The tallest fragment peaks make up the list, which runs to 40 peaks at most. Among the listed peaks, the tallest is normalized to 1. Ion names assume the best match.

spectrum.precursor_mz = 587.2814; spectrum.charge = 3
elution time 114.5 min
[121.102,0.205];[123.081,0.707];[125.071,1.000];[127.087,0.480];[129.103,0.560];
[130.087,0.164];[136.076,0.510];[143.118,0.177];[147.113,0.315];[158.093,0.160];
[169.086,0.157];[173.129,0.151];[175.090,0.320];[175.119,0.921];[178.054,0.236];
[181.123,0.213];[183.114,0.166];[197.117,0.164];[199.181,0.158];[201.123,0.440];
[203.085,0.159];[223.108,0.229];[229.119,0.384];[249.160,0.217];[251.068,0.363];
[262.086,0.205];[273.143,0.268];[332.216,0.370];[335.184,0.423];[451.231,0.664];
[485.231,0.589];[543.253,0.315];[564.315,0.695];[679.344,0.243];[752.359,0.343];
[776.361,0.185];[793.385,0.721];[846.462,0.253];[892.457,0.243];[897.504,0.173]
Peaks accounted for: -
Sequence: none found
Measured neutral mass: 1758.822 Da

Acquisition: The protein sample was treated with trypsin for digestion. Fragmentation by HCD; spectra measured on Q Exactive.